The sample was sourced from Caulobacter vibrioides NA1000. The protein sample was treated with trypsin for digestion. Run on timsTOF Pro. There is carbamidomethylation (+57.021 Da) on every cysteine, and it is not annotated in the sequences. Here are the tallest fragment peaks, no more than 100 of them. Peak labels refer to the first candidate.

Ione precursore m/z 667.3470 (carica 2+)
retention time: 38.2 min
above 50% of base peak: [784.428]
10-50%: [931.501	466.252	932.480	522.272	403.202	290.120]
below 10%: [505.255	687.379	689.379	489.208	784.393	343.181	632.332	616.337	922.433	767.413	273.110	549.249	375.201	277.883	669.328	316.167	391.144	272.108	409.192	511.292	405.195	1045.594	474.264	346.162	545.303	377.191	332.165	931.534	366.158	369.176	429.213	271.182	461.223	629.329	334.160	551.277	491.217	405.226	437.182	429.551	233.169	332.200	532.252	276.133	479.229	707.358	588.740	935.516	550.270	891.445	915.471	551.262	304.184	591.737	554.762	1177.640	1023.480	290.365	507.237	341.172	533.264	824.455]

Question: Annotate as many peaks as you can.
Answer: 545.303 -> y4; 616.337 -> y5 +A; 687.379 -> y6 +A; 784.428 -> y7 +P; 931.501 -> y8 +F; 466.252 -> y8++; 290.120 -> b3 +ASM; 403.202 -> b4 +I; 550.270 -> b5 +F; 767.413 -> y7-NH3; 272.108 -> b3-H2O; 532.252 -> b5-H2O; 522.272 -> a5; 316.167 -> int(FPA); 332.165 -> int(SMI); 369.176 -> int(PAAE); 479.229 -> int(SMIF)

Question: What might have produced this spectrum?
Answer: ASMIFPAAELQR, 0.99

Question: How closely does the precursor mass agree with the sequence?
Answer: The computed m/z is 667.3503; the error is therefore -4.9 ppm.

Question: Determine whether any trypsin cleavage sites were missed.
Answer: Count: 0.